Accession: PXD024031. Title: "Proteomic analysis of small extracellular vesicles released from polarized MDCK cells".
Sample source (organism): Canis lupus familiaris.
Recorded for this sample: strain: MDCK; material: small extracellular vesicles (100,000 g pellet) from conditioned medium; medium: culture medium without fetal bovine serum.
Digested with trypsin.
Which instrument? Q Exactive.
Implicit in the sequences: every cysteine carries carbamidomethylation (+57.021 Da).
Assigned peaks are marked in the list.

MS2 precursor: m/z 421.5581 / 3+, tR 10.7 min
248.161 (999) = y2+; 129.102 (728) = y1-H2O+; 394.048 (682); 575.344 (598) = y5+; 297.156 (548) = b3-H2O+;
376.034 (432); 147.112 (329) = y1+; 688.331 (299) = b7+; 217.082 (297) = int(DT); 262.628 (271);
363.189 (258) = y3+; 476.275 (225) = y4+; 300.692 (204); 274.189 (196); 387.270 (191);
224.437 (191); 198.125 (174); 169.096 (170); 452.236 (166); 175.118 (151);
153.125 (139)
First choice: KADGSTQVIDTK
Reliability: 90%
Elemental formula: C52H91N15O21
Share of listed intensity explained: 59%
Bonds covered: 5 of 11
Protein's organism: Canis lupus
Precursor neutral mass: 1261.652 Da